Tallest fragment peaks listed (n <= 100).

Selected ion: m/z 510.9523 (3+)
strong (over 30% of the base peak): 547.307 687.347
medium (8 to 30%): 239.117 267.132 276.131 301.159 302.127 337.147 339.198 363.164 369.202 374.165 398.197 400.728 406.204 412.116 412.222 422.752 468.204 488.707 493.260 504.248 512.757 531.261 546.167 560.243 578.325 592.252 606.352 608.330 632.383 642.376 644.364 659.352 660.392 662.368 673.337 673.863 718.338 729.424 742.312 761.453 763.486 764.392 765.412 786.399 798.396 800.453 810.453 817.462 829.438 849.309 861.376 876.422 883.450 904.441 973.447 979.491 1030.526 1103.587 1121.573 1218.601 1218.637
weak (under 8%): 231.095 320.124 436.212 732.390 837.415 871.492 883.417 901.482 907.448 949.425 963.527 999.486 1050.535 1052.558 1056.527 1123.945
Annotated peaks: y5 (547.307) | y6 (660.392) | y12 (1218.637) | y8 (800.453) | y13^2 (673.863) | y8^2 (400.728) | y6-H2O (642.376) | y11-H2O (1103.587) | y11 (1121.573) | int. SYS[-18.0106] (320.124) | y9 (963.527) | y10 (1050.535)
Candidates, best first:
1) LAKPASYS[-18.0106]AITEAVK - 85%
2) something unlisted - 15%
Theoretical neutral mass: 1529.8453 Da
Error: -6.7 ppm
Matched intensity: 23%
Bonds covered: 8 of 14
Protein's organism: Mus musculus
Precursor neutral mass: 1529.835 Da
Residues whose order the peaks leave open: L1-A2, S8-A9, T11-K15

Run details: The origin of the sample is Mus musculus. Digested with trypsin. Mass spectrometer used: timsTOF Pro. Processing: isotope clusters collapsed and converted to charge 1; other peaks left as measured.